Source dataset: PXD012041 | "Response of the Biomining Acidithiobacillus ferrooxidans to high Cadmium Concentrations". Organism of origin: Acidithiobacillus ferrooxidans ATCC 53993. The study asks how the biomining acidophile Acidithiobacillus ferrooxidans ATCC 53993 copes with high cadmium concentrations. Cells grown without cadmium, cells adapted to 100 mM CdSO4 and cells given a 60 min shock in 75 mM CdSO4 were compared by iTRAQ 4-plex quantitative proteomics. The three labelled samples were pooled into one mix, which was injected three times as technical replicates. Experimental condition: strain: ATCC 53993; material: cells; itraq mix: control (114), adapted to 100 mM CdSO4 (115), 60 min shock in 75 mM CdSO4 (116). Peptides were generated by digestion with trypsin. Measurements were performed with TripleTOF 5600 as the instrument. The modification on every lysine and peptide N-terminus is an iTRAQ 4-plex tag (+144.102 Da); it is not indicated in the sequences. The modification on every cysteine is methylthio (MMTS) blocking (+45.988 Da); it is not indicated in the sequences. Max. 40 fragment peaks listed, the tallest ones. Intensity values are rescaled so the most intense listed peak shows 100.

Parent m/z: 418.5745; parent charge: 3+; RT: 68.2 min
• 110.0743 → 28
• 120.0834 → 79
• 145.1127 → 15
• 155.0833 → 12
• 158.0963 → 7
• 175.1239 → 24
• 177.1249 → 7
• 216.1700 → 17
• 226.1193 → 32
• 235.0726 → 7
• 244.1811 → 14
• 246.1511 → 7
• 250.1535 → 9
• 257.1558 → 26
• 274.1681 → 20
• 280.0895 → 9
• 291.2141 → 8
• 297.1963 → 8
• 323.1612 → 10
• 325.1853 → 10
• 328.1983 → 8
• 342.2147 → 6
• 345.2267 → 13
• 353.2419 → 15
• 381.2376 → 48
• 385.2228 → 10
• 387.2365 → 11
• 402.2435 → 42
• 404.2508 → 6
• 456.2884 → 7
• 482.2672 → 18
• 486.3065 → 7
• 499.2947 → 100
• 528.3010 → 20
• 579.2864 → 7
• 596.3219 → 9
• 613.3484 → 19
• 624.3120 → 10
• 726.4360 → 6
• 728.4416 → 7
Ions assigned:
- y3 +AVR, 345.2267
- y4 +G, 402.2435
- y5 +P, 499.2947
- y5++, 250.1535
- y6 +N, 613.3484
- y7 +L, 726.4360
- b1 +V, 244.1811
- b2 +H, 381.2376
- b3 +F, 528.3010
- y2-NH3, 257.1558
- y3-NH3, 328.1983
- y4-NH3, 385.2228
- y5-NH3, 482.2672
- y6-NH3, 596.3219
- a2, 353.2419
- internal-PG, 155.0833
- internal-PGA, 226.1193
- internal-LNP, 325.1853
- immonium F, 120.0834
Matches:
* VHFLNPGAVR (confidence 99%)
PTMs: only the fixed ones
Measured neutral mass: 1252.702 Da
Stretches of unproven order: A8-R10